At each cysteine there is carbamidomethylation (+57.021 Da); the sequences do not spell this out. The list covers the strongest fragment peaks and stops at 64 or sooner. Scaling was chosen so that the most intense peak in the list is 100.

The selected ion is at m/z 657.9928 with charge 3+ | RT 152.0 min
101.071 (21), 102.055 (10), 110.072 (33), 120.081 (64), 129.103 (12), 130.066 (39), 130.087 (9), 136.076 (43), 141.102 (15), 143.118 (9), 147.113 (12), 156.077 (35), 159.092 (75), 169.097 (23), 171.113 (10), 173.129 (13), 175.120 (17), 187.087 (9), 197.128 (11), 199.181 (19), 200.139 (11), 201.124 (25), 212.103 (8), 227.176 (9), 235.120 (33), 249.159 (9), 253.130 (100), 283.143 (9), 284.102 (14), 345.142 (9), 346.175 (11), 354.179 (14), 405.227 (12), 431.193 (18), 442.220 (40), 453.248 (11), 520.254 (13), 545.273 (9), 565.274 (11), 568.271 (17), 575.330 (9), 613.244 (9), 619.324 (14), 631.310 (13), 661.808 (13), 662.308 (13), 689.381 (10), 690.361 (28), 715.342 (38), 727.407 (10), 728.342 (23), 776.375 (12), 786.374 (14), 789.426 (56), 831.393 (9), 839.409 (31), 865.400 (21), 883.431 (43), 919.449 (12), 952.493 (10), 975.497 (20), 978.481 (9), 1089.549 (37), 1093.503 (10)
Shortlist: {"VAPHGIDVWNPAFDVTPH": "99%"}
PTMs: none | Elemental formula: C92H130N24O25 | Monoisotopic mass: 1970.9639 Da | Bond coverage: 14 of 17 | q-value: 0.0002 | From protein: Methylthioribose-1-phosphate isomerase (MRI1, A0A8V0XJU7) | Residues: 327-344 | Taxon: Gallus gallus | Neutral mass: 1970.957 Da | Cleavage: one end was not made by the enzyme | Order not shown by the fragments: V1-A2, P3-H4, G5-I6
Identified fragments:
253.130	y2
159.092	imm W
120.081	imm F
789.426	b8
883.431	y8
442.220	y8 2+
715.342	y6
1089.549	b10
156.077	y1
110.072	imm H
235.120	y2-H2O
690.361	b7
201.124	int(VT)
169.097	int(AP)
975.497	b9
431.193	int(PAFD)
568.271	y5
141.102	int(AP-CO)
619.324	int(PHGIDV)
786.374	y7
354.179	y3
173.129	int(VT-CO)
631.310	int(PAFDVT)
520.254	int(PHGID)
405.227	b4
453.248	y4
171.113	b2
545.273	b10 2+
143.118	a2
575.330	b6
212.103	int(NP)

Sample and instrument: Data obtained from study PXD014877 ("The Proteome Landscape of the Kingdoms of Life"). Experimental condition: organism: Gallus gallus; fraction: high-pH fraction 7. Proteins were subjected to digestion with trypsin. Fragmentation: HCD; instrument: Q Exactive.